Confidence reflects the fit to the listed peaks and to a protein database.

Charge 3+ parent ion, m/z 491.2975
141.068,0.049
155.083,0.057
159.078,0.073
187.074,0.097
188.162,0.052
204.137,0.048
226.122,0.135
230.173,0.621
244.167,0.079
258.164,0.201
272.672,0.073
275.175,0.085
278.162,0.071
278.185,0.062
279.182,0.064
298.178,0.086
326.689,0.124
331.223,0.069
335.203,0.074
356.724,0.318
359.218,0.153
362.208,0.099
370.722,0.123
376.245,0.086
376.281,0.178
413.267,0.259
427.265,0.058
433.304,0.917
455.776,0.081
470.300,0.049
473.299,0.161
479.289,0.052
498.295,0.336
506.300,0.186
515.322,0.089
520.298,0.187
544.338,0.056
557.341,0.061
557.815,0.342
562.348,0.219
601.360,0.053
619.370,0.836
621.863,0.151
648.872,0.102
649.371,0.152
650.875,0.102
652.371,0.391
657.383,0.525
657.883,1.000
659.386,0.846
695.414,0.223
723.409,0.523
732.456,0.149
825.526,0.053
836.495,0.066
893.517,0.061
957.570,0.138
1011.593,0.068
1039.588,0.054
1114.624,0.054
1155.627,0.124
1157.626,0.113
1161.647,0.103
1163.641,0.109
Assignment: [+229.1629]-ERPGALGEGK[+229.1629], 99%
Chemical formula: C58[13C]8H112N16[15N]2O19; Mass error: +9.9 ppm; Explained intensity: 54%; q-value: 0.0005; Protein's organism: Desulfitobacterium hafniense; Precursor neutral mass: 1470.871 Da; Peptide ends: one end was not made by the enzyme; Order taken from the database: P3-G4
Ion assignments: int PG (155.083), int GE-CO (159.078), int GE (187.074), int PGA (226.122), cleaved tag (230.173), b2 2+ (258.164), y3-H2O 2+ (272.672), b3-NH3 2+ (298.178), b4-NH3 2+ (326.689), a1 (331.223), b4 2+ (335.203), b1 (359.218), b5-NH3 2+ (362.208), b5 2+ (370.722), y1 (376.281), b6 2+ (427.265), y2 (433.304), b7 2+ (455.776), y8 2+ (479.289), b2-NH3 (498.295), b2 (515.322), b8 2+ (520.298), y3-H2O (544.338), y9 2+ (557.341), y3 (562.348), y4-H2O (601.360), y4 (619.370), b4-NH3 (652.371), b5-NH3 (723.409), y5 (732.456), b6-NH3 (836.495), b7-NH3 (893.517), y8 (957.570), a8 (1011.593), b8 (1039.588)

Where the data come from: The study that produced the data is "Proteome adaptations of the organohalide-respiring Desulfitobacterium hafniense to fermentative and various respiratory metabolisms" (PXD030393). Source organism: Desulfitobacterium hafniense DCB-2. Proteins were proteolysed with trypsin. Setup: Orbitrap Fusion Lumos, HCD.